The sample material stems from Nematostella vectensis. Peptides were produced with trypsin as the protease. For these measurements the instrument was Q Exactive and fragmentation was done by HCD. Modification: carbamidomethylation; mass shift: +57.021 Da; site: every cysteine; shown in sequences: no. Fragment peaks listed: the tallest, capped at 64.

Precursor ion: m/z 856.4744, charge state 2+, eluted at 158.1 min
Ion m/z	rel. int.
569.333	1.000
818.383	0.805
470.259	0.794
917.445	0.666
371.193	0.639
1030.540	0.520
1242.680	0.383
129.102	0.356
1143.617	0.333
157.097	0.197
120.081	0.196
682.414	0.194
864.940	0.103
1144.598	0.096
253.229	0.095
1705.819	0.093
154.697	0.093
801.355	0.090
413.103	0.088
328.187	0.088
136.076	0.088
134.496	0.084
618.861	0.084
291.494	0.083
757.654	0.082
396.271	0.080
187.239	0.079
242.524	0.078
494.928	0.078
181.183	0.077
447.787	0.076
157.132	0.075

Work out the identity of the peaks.
129.10 is a1 | 157.10 is b1 | 371.19 is b3 | 470.26 is b4 | 569.33 is b5 | 682.41 is b6 | 801.36 is y7-NH3 | 818.38 is y7 | 917.45 is y8 | 1030.54 is y9 | 1143.62 is y10 | 1242.68 is y11

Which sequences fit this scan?
1. [Carbamyl]-LVDVVLIVPETQGMR, 0.90

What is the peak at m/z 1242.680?
m/z 1242.680 is y11: the last 11 residues (VLIVPETQGMR), charge 1+.